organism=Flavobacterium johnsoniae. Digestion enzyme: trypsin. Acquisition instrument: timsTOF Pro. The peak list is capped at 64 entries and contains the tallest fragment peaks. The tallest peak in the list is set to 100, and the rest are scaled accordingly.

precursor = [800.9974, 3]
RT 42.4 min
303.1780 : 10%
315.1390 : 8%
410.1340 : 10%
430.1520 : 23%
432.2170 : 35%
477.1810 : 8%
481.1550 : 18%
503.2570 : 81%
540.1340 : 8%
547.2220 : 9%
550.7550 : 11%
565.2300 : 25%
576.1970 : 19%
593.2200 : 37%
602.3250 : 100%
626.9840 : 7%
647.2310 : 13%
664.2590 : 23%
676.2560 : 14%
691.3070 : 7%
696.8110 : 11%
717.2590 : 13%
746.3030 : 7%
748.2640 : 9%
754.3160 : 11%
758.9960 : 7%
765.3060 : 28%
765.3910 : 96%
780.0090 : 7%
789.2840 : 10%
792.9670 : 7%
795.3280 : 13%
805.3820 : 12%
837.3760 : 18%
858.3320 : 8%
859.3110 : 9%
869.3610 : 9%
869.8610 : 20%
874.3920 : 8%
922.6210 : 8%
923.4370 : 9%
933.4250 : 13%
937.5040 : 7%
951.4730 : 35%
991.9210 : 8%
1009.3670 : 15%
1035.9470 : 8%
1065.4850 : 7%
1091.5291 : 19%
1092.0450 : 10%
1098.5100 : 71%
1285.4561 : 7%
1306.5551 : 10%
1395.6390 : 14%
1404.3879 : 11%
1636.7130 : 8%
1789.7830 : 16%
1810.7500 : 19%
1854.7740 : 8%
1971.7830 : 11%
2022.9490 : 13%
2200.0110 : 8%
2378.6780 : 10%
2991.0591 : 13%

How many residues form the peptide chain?
Residues: 19.

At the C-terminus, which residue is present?
Arginine, R.

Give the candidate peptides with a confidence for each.
AENDYATEDFM(+15.99)M(+15.99)WYVAEQR
Chance of being right: 99%

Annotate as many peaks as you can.
- y2, 303.1780
- b4, 430.1520
- y3, 432.2170
- internal M(+15.99)M(+15.99)W, 481.1550
- y4, 503.2570
- b5-17, 576.1970
- b5, 593.2200
- y5, 602.3250
- b6-17, 647.2310
- b6, 664.2590
- y10(2+), 696.8110
- b7-17, 748.2640
- y11(2+), 754.3160
- b7, 765.3060
- y6, 765.3910
- parent-17(3+), 795.3280
- y13(2+), 869.3610
- y7, 951.4730
- b9, 1009.3670
- y8, 1098.5100
- b11-18, 1285.4561

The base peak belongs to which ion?
The ion y5 gives the peak at m/z 602.3250; it corresponds to the last 5 residues (VAEQR), charge 1+.

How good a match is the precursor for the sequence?
Calculation gives m/z 800.9964, hence an error of +1.2 ppm.